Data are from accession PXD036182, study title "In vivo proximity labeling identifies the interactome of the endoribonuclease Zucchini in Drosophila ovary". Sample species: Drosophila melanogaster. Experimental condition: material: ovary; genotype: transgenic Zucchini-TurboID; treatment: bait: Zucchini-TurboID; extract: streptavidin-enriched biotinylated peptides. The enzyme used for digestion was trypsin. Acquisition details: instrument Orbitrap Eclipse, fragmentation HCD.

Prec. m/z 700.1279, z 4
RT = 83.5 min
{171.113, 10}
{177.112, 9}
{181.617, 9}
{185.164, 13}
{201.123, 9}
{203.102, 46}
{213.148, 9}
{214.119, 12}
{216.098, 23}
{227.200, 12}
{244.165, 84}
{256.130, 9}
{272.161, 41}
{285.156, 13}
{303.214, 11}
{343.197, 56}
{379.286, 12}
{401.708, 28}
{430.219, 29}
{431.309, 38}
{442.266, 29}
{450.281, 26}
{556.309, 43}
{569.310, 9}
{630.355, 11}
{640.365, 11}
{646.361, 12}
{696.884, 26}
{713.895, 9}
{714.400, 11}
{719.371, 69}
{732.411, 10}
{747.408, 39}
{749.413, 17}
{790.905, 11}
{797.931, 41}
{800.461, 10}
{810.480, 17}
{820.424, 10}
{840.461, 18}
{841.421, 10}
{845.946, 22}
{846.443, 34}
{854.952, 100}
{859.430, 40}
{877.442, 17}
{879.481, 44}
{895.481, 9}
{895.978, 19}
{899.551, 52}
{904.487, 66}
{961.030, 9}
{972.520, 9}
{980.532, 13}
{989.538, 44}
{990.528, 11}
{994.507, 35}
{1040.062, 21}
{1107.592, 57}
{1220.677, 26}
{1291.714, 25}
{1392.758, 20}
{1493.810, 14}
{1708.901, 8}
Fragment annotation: y2 +RK at 303.214 | y3 +K at 431.309 | y5 +WD at 732.411 | y6 +F at 879.481 | y7 +D at 994.507 | y8 +L at 1107.592 | y9 +I at 1220.677 | y10 +A at 1291.714 | y10(2+) at 646.361 | y11 +T at 1392.758 | y11(2+) at 696.884 | y12 +T at 1493.810 | y12(2+) at 747.408 | y13(2+) +T at 797.931 | y14 +N at 1708.901 | y14(2+) at 854.952 | y15(2+) +V at 904.487 | y16(2+) +L at 961.030 | y17(2+) +G at 989.538 | y18(2+) +T at 1040.062 | b2 +[Carbamidomethyl]-TI at 272.161 | b3 +A at 343.197 | b4 +V at 442.266 | b5 +N at 556.309 | b6 +Y at 719.371 | b7 +T at 820.424 | b8 +G at 877.442 | b9 +L at 990.528 | y5-H2O at 714.400 | y14-H2O(2+) at 845.946 | y14-NH3(2+) at 846.443 | y15-H2O(2+) at 895.481 | y15-NH3(2+) at 895.978 | y17-H2O(2+) at 980.532 | b8-H2O at 859.430 | b9-H2O at 972.520 | a2 at 244.165 | internal AV at 171.113 | internal TT at 203.102 | internal VN at 214.119 | internal NT at 216.098 | internal AVN at 285.156
Peptide call: [Carbamidomethyl]-TIAVNYTGLVNTTTAILDFWDKRK
Confidence: 70%
Other possibilities: something unlisted, 30%